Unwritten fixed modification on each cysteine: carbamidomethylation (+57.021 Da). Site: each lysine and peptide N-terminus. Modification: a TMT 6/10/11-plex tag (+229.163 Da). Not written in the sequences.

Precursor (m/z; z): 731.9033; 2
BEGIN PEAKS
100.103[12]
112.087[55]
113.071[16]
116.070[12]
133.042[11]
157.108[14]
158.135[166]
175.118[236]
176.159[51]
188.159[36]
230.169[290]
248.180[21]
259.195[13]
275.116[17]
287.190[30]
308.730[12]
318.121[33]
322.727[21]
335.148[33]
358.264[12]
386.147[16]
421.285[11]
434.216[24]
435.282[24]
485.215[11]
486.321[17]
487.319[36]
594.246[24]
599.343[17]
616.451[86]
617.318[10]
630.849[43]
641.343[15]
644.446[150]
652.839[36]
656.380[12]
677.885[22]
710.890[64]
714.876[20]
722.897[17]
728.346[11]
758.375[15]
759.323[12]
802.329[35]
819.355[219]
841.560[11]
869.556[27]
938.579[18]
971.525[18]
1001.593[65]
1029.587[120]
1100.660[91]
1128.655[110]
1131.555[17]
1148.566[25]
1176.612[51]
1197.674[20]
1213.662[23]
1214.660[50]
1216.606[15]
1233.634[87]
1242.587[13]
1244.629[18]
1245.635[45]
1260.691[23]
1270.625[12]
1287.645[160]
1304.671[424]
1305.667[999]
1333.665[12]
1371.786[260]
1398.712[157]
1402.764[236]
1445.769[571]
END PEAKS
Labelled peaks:
175.118  y1
335.148  y2
434.216  y3
594.246  y4
819.355  y6
1176.612  y7
287.190  b1
644.446  b2
869.556  b4
435.282  b4++
1029.587  b5
1128.655  b6
157.108  y1-H2O
318.121  y2-NH3
802.329  y6-NH3
259.195  a1
616.451  a2
841.560  a4
1001.593  a5
1100.660  a6
722.897  prec-H2O++
386.147  PQC internal
485.215  PQCV internal
112.087  imm R-NH3
133.042  imm C(cam)
230.169  whole tag
Best match: GKPQCVCR
Conf.: near certain, 99%
Modified residues: only the fixed ones; Molecular formula: C55[13C]8H109N17[15N]2O16S2; Monoisotopic mass: 1461.7950 Da; Share of listed intensity explained: 31%; Bond coverage: 6 of 7; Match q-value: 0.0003; From protein: Kazal-like domain-containing protein (NEMVEDRAFT_v1g107573, A7S7E5); Protein positions: 112-119; Protein's organism: Nematostella vectensis; Stretches of unproven order: P3-Q4

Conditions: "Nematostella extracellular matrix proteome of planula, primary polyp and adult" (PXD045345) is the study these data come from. The sample was sourced from Nematostella vectensis. Experimental condition: material: decellularized mesoglea (extracellular matrix). Enzyme used for proteolysis: trypsin. Instrument: Q Exactive.